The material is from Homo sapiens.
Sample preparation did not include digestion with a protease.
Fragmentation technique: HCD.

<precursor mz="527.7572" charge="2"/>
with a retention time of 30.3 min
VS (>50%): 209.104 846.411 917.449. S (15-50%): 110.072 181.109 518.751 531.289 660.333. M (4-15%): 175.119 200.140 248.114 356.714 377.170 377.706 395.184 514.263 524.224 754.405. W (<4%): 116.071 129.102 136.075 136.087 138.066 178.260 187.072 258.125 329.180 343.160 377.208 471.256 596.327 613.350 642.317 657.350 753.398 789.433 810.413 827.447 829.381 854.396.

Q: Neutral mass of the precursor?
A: It comes to 1053.500 Da, via (m/z − 1.00728) × 2.

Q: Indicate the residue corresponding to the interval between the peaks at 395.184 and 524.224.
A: The gap comes to 129.040. The residue that fits is glutamate (E), residue mass 129.043.

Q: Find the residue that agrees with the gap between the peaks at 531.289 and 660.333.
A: That is a gap of 129.044, so it matches glutamate (E) (residue mass 129.043).

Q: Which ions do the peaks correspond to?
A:
mz,ion
175.119,y1
531.289,y5
660.333,y6
846.411,y7
917.449,y8
209.104,b2
395.184,b3
524.224,b4
514.263,y5-17
642.317,y6-18
829.381,y7-17
377.170,b3-18
181.109,a2
518.751,parent-18^2+
258.125,int(AW)
110.072,Imm-H

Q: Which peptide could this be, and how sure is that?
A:
* HAWEPTGTR (confidence 99%)

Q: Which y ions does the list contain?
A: y1, y5, y6, y7 and y8.